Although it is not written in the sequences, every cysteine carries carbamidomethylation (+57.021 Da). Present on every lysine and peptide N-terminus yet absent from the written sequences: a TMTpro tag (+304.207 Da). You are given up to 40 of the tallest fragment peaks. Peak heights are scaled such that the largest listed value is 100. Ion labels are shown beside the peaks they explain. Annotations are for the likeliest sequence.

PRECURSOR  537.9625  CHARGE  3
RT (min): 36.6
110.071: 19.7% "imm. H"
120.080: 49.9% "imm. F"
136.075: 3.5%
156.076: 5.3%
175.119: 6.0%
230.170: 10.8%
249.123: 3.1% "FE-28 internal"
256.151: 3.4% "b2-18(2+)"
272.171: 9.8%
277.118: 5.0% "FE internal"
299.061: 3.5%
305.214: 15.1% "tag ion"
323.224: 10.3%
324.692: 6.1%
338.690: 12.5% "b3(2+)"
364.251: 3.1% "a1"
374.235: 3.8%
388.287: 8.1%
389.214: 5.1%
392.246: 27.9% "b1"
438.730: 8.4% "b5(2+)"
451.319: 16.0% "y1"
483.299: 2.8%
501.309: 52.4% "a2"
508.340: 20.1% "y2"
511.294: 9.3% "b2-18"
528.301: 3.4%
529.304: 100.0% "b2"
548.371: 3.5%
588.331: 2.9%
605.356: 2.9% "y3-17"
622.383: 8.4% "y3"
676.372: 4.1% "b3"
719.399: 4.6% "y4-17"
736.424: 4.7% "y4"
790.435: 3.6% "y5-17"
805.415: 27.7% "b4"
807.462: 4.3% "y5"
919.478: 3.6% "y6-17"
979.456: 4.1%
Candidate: SHFEANNGK
Assignment confidence: very strong, 99%
Next best: -
Modified residues: only the fixed ones
Theoretical neutral mass: 1610.8662 Da
Intensity explained: 82%
Backbone bonds with an ion: 8 of 8
Source protein: Leucine--tRNA ligase, cytoplasmic (Lars1, Q8BMJ2)
Residues whose order the peaks leave open: none

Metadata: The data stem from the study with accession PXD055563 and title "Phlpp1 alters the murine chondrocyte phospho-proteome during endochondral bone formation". The biological source of the sample is Mus musculus. Recorded for this sample: material: chondrocytes; extract: total protein (unenriched); fraction: 03. Enzyme used for proteolysis: trypsin. Which instrument? Orbitrap Fusion Lumos.